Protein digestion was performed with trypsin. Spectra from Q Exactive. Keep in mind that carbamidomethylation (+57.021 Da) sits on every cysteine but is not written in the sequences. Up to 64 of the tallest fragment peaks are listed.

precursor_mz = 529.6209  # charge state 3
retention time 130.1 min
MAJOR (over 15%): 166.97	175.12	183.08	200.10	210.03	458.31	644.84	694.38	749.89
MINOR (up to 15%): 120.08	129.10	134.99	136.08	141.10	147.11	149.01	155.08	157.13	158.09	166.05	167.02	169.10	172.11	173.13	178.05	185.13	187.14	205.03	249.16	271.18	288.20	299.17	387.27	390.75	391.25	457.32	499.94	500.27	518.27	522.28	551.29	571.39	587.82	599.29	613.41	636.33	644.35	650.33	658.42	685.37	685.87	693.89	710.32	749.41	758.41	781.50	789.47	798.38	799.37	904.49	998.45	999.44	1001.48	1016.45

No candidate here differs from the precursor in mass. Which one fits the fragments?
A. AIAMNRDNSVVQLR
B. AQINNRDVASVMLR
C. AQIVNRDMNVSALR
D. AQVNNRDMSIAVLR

Answer: D
Ion types: b and y; matched: 5 for A, 6 for B, 6 for C and 17 for D.

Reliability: 0.99
Ions assigned: 175.12 is y1 +R, 288.20 is y2 +L, 387.27 is y3 +V, 458.31 is y4 +A, 571.39 is y5 +I, 658.42 is y6 +S, 789.47 is y7 +M, 904.49 is y8 +D, 587.82 is y10++ +NR, 644.84 is y11++ +N, 694.38 is y12++ +V, 758.41 is y13++ +Q, 200.10 is b2 +AQ, 299.17 is b3 +V, 798.38 is b7, 1016.45 is b9 +MS, 650.33 is b12++ +IAV, 158.09 is y1-NH3, 522.28 is y9-NH3++, 636.33 is y11-NH3++, 685.37 is y12-H2O++, 685.87 is y12-NH3++, 749.41 is y13-H2O++, 749.89 is y13-NH3++, 183.08 is b2-NH3, 998.45 is b9-H2O, 999.44 is b9-NH3, 172.11 is a2, 271.18 is a3, 157.13 is internal IA-CO, 185.13 is internal IA